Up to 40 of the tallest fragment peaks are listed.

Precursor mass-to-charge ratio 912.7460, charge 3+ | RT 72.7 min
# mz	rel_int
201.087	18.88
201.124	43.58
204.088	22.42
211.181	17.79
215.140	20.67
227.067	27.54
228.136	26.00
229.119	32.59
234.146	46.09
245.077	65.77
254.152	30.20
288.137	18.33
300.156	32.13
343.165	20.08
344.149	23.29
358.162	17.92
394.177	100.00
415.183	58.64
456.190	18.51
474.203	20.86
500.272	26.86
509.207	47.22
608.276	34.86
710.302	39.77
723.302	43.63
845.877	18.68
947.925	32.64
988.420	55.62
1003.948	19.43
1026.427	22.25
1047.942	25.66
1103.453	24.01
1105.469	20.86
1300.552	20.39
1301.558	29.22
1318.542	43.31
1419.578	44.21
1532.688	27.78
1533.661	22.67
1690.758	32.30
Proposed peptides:
  AVEDLNAEGFGTLTSQDHQDVDGCSK | 0.99
Elemental formula: C112H174N32O46S
Monoisotopic mass: 2735.1981 Da
Mass error: +6.6 ppm
Backbone bonds with an ion: 14 of 25
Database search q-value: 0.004
Protein: Nitrite oxidoreductase subunit C (nrxC, Q1PZD4)
Organism: Kuenenia stuttgartiensis
Stretches of unproven order: A1-E3, L5-E8, G9-F10, G11-T12, S15-Q16, H18-Q19, G23-C24, S25-K26
Fragment ions: 201.087 internal AE, 201.124 internal VE-CO, 215.140 internal TL, 227.067 internal ED-H2O, 228.136 internal LN, 229.119 internal VE, 234.146 y2, 245.077 internal ED, 300.156 b3, 343.165 internal DLN, 344.149 internal VED, 358.162 internal EDL, 394.177 y4, 415.183 b4, 509.207 y5, 608.276 y6, 710.302 y13 2+, 723.302 y7, 845.877 y16 2+, 947.925 y18 2+, 988.420 y9, 1003.948 y19-NH3 2+, 1103.453 y10, 1300.552 y12-H2O, 1301.558 y12-H2O isotope, 1318.542 y12, 1419.578 y13, 1532.688 y14, 1690.758 y16

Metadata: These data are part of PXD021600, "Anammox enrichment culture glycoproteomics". Species listed for the study: Candidatus Kuenenia stuttgartensis and Candidatus Brocadia sapporoensis. Recorded for this sample: material: enrichment culture biomass. Cleaved with trypsin. Acquired on Q Exactive with HCD.